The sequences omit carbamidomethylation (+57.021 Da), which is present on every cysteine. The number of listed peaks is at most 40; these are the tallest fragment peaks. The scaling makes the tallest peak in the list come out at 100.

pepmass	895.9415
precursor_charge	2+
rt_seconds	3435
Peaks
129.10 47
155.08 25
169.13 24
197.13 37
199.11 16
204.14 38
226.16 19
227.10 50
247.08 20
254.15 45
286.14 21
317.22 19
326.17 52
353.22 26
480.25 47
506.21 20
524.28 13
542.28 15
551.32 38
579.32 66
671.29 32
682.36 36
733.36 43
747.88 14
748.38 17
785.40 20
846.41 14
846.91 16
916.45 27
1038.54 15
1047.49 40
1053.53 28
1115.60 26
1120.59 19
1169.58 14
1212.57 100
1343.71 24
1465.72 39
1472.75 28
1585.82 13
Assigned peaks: 671.29 is y5, 1212.57 is y10, 1465.72 is y13, 733.36 is y13(2+), 846.41 is y15(2+), 197.13 is b2, 326.17 is b3, 480.25 is b5, 579.32 is b6, 1120.59 is b11, 682.36 is b13(2+), 747.88 is b14(2+), 169.13 is a2, 551.32 is a6, 155.08 is int(PG), 199.11 is int(PT), 227.10 is int(PE), 247.08 is int(DM), 254.15 is int(PGV), 506.21 is int(KDMM), 542.28 is int(PTETI), 748.38 is b14(2+) M+1, 846.91 is y15(2+) M+1
Best hit: VPEPGVPTETIKDMMF
Posterior probability: 99%
Modifications: none; Molecular formula: C80H127N17O25S2; Error: +3.0 ppm; Share of listed intensity explained: 65%; Bonds covered: 8 of 15; Precursor neutral mass: 1789.868 Da

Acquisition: The biological material was derived from Homo sapiens. How were the ions fragmented? By HCD.